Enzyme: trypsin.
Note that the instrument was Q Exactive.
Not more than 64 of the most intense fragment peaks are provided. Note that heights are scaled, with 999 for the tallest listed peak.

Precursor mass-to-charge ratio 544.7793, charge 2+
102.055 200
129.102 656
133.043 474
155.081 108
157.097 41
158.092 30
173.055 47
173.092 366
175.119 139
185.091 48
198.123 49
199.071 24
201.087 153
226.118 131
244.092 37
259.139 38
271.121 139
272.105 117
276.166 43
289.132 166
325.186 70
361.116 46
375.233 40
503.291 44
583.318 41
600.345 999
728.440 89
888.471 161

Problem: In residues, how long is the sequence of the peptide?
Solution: It has 9 residues.

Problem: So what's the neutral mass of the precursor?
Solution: Applying (m/z − 1.00728) × 2 yields 1087.544 Da.

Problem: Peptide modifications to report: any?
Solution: Yes, this peptide carries carbamidomethylation on C3.

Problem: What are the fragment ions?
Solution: 175.119 (y1); 276.166 (y2); 375.233 (y3); 503.291 (y4); 600.345 (y5); 728.440 (y6); 888.471 (y7); 201.087 (b2); 361.116 (b3); 158.092 (y1-17); 259.139 (y2-17); 583.318 (y5-17); 173.092 (a2); 198.123 (int(PQ-28)); 226.118 (int(PQ)); 289.132 (int(C[Carbamidomethyl]K)); 325.186 (int(PQV)); 102.055 (immonium E); 133.043 (immonium C(cam))

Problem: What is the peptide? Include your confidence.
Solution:
#1 AEC[Carbamidomethyl]KPQVTR, high, 99%